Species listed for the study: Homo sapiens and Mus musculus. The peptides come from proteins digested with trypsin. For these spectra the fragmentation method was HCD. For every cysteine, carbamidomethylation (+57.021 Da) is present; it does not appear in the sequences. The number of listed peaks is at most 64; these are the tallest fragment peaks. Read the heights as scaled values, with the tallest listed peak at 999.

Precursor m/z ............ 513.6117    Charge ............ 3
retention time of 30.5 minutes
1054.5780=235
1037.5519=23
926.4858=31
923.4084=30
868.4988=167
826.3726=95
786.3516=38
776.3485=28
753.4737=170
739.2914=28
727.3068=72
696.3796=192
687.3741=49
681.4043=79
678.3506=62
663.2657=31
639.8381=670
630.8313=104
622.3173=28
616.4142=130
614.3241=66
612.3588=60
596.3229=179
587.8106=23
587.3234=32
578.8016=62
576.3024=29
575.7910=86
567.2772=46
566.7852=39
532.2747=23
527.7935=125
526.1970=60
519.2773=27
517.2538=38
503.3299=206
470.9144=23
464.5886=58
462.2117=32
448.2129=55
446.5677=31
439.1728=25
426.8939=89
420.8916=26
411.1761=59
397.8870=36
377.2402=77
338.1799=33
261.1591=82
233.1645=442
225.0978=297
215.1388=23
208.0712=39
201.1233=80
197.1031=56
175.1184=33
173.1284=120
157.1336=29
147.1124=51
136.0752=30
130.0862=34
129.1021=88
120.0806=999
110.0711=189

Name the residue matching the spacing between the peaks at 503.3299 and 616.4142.
The distance between the peaks is 113.0843, which fits the residue mass of leucine or isoleucine (L/I), 113.0841.

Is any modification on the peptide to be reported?
No modifications to list.

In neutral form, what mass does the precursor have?
Taking the proton mass 1.00728 off the m/z and then multiplying by 3 gives 1537.813 Da.

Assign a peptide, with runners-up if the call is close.
FLSHWDHITRVK [near certain]

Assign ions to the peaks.
147.11: y1; 503.33: y4; 616.41: y5; 753.47: y6; 377.24: y6 2+; 868.50: y7; 1054.58: y8; 527.79: y8 2+; 596.32: y9 2+; 397.89: y9 3+; 639.84: y10 2+; 426.89: y10 3+; 696.38: y11 2+; 464.59: y11 3+; 261.16: b2; 786.35: b6; 923.41: b7; 462.21: b7 2+; 129.10: y1-H2O; 130.09: y1-NH3; 1037.55: y8-NH3; 519.28: y8-NH3 2+; 587.81: y9-NH3 2+; 630.83: y10-H2O 2+; 687.37: y11-H2O 2+; 233.16: a2; 173.13: internal LS-CO; 197.10: internal SH-CO; 201.12: internal LS; 215.14: internal IT; 225.10: internal SH; 338.18: internal LSH; 411.18: internal SHW; 439.17: internal HWD; 110.07: Imm-H; 120.08: Imm-F